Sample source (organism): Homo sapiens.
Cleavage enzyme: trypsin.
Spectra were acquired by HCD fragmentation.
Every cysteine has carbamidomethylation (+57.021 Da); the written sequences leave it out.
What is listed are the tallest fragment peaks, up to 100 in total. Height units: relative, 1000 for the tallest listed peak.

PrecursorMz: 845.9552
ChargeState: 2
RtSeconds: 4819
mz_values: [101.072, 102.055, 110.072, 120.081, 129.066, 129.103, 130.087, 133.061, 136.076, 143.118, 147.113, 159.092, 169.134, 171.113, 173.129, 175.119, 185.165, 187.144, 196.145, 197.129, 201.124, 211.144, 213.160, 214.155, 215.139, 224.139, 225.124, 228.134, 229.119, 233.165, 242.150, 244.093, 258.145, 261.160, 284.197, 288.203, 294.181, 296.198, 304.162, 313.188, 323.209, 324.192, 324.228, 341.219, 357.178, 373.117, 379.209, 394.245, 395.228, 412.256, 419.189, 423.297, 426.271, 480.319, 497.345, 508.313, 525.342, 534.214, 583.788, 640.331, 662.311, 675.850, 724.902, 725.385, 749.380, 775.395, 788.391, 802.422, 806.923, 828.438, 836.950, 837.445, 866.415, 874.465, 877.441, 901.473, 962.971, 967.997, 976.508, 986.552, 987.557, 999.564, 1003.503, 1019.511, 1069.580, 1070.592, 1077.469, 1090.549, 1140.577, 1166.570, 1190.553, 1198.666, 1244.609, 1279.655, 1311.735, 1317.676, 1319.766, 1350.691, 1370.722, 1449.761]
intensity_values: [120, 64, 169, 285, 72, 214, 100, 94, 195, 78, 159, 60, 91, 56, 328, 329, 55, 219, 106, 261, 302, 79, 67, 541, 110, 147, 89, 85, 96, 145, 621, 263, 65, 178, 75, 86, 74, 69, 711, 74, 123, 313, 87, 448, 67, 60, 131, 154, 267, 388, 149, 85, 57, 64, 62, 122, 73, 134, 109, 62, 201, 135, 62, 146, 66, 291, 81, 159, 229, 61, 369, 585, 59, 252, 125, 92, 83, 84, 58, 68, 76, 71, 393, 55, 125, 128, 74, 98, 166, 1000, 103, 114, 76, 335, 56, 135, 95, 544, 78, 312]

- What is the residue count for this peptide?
  Its length is 14 residues.

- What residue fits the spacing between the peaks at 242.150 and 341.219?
  Peak-to-peak difference 99.069; matches valine (V), residue mass 99.068.

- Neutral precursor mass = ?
  1689.896 Da, i.e. (m/z − 1.00728) × 2.

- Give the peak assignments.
    175.119 y1
  304.162 y2
  419.189 y3
  534.214 y4
  662.311 y5
  775.395 y6
  874.465 y7
  1003.503 y8
  1166.570 y9
  583.788 y9++
  1279.655 y10
  640.331 y10++
  1350.691 y11
  675.850 y11++
  1449.761 y12
  725.385 y12++
  242.150 b2
  341.219 b3
  412.256 b4
  525.342 b5
  224.139 b2-H2O
  225.124 b2-NH3
  323.209 b3-H2O
  324.192 b3-NH3
  394.245 b4-H2O
  395.228 b4-NH3
  508.313 b5-NH3
  1370.722 b12-NH3
  101.072 a1
  214.155 a2
  497.345 a5
  836.950 precursor-H2O++
  837.445 precursor-NH3++
  143.118 internal VA-CO
  171.113 internal VA
  185.165 internal LV-CO
  201.124 internal EV-CO
  213.160 internal LV
  229.119 internal EV
  284.197 internal LVA
  102.055 imm E
  136.076 imm Y

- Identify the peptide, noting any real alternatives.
  QLVAIYEVLKDDER
Reliability: high, 99%

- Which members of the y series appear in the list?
  y1, y2, y3, y4, y5, y6, y7, y8, y9, y10, y11 and y12.